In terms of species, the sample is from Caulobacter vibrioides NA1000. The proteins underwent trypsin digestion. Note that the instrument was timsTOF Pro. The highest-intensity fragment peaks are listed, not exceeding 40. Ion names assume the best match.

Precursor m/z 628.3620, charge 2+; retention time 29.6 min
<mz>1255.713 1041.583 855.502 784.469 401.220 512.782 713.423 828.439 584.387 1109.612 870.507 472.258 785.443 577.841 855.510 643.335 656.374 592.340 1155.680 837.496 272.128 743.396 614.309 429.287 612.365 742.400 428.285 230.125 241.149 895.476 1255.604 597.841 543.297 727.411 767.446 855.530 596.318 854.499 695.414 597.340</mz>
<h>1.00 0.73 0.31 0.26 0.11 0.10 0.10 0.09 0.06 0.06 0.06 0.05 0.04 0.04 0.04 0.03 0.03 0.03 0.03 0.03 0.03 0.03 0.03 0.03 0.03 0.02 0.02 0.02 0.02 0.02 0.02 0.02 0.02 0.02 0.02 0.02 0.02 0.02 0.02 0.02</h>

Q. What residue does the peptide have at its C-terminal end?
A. K = lysine.

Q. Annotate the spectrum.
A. 428.285 is y4, 584.387 is y5, 713.423 is y6, 784.469 is y7, 855.502 is y8, 1041.583 is y9, 577.841 is y10^2+, 401.220 is b3, 472.258 is b4, 543.297 is b5, 828.439 is b7, 1109.612 is b10, 695.414 is y6-H2O, 767.446 is y7-NH3, 837.496 is y8-H2O, 512.782 is y9-NH3^2+, 1255.713 is parent

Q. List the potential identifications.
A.
1) TLWAAERPAIK | high

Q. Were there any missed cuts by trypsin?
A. No, none.